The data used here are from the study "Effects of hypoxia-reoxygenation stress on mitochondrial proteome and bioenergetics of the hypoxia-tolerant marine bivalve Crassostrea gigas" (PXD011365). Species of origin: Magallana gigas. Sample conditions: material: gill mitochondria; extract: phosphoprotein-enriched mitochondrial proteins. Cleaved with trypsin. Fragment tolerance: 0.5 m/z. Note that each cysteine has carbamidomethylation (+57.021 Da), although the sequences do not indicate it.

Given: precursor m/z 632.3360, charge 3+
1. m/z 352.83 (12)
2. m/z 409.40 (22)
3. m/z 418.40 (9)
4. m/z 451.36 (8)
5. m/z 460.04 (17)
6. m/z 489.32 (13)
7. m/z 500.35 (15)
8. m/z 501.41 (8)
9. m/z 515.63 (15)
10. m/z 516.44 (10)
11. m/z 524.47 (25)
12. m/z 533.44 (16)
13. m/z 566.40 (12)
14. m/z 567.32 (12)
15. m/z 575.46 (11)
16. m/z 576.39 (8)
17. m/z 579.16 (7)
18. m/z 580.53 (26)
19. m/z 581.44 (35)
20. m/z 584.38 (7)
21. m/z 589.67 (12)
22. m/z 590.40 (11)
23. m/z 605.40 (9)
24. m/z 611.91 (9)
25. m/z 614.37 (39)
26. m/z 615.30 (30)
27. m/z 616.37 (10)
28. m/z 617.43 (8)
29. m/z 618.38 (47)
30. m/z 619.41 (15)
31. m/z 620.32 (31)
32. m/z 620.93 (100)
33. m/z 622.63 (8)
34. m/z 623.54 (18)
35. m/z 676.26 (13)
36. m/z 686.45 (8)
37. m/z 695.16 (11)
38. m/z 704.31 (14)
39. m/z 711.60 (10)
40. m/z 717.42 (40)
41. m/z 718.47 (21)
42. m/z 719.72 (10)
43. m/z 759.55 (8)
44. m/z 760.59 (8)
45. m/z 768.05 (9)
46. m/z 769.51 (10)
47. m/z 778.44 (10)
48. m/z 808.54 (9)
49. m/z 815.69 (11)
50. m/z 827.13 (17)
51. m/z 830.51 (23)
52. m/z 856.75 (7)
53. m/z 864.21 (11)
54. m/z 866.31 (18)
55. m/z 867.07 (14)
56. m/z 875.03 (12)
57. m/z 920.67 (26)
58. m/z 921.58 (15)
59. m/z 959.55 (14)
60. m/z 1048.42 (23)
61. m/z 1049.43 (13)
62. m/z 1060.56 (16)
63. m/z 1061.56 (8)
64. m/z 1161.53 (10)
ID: QNDVQHLTELVEQITK (99%)
Formula: C81H135N23O29 | Monoisotopic mass: 1893.9796 Da | Mass error: +3.5 ppm | Backbone bonds with an ion: 9 of 15 | Order not shown by the fragments: Q1-N2, V4-L7, I14-K16
Peak assignments:
1. m/z 352.83 (12) ?
2. m/z 409.40 (22) ?
3. m/z 418.40 (9) b7++
4. m/z 451.36 (8) ?
5. m/z 460.04 (17) ?
6. m/z 489.32 (13) y4
7. m/z 500.35 (15) ?
8. m/z 501.41 (8) ?
9. m/z 515.63 (15) ?
10. m/z 516.44 (10) ?
11. m/z 524.47 (25) ?
12. m/z 533.44 (16) b9++
13. m/z 566.40 (12) ?
14. m/z 567.32 (12) ?
15. m/z 575.46 (11) ?
16. m/z 576.39 (8) ?
17. m/z 579.16 (7) ?
18. m/z 580.53 (26) ?
19. m/z 581.44 (35) ?
20. m/z 584.38 (7) ?
21. m/z 589.67 (12) b10++ or y15+++
22. m/z 590.40 (11) ?
23. m/z 605.40 (9) ?
24. m/z 611.91 (9) ?
25. m/z 614.37 (39) ?
26. m/z 615.30 (30) ?
27. m/z 616.37 (10) ?
28. m/z 617.43 (8) ?
29. m/z 618.38 (47) y5
30. m/z 619.41 (15) y5 13C
31. m/z 620.32 (31) ?
32. m/z 620.93 (100) ?
33. m/z 622.63 (8) ?
34. m/z 623.54 (18) ?
35. m/z 676.26 (13) ?
36. m/z 686.45 (8) ?
37. m/z 695.16 (11) ?
38. m/z 704.31 (14) b6-H2O or b12++
39. m/z 711.60 (10) ?
40. m/z 717.42 (40) y6
41. m/z 718.47 (21) y6 13C
42. m/z 719.72 (10) ?
43. m/z 759.55 (8) ?
44. m/z 760.59 (8) y13-H2O++
45. m/z 768.05 (9) b13++
46. m/z 769.51 (10) y13++
47. m/z 778.44 (10) ?
48. m/z 808.54 (9) ?
49. m/z 815.69 (11) ?
50. m/z 827.13 (17) y14++
51. m/z 830.51 (23) y7
52. m/z 856.75 (7) ?
53. m/z 864.21 (11) ?
54. m/z 866.31 (18) ?
55. m/z 867.07 (14) ?
56. m/z 875.03 (12) b15++ or y15-H2O++
57. m/z 920.67 (26) ?
58. m/z 921.58 (15) ?
59. m/z 959.55 (14) y8
60. m/z 1048.42 (23) ?
61. m/z 1049.43 (13) ?
62. m/z 1060.56 (16) y9
63. m/z 1061.56 (8) y9 13C
64. m/z 1161.53 (10) ?